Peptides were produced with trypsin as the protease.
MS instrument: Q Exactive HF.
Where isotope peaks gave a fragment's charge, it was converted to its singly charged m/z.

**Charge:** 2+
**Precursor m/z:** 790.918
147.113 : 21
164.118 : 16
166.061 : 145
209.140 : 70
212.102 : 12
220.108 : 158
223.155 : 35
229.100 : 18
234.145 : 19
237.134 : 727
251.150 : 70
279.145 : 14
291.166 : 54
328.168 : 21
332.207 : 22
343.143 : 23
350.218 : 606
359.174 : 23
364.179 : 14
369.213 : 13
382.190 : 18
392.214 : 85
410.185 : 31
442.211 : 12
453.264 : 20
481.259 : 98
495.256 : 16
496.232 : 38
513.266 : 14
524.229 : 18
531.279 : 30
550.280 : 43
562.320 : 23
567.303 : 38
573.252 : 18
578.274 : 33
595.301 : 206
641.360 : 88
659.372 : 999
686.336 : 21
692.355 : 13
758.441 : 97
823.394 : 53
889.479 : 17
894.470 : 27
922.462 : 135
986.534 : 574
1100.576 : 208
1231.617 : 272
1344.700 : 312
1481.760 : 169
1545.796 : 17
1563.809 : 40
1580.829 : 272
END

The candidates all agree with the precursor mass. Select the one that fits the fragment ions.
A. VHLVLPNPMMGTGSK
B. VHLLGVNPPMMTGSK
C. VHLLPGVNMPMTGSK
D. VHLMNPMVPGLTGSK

VHLMNPMVPGLTGSK, choice D. In terms of matched b and y ions, the counts are 9 for A, 9 for B, 10 for C and 20 for D.

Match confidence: 99%
Matched peaks:
659.372: y(7)
237.134: b(2)
350.218: b(3)
986.534: y(10)
1344.700: y(13)
1231.617: y(12)
1580.829: prec
1100.576: y(11)
595.301: b(5)
1481.760: y(14)
922.462: b(8)
481.259: b(4)
758.441: y(8)
641.360: y(7)-H2O
392.214: y(4)
251.150: int(HL)
209.140: a(2)
291.166: y(3)
823.394: b(7)
496.232: int(HLMN)
567.303: a(5)
223.155: int(HL-CO)
578.274: b(5)-NH3
894.470: a(8)
343.143: int(MNP)
562.320: y(6)
359.174: int(LMN)
332.207: b(3)-H2O
147.113: y(1)
328.168: int(PMV)
453.264: a(4)
234.145: y(2)
229.100: int(PM)
382.190: int(HLM)
889.479: y(9)
513.266: int(PGLTGS)
692.355: b(6)
369.213: int(PGLT)
212.102: int(NP)
442.211: int(NPMV)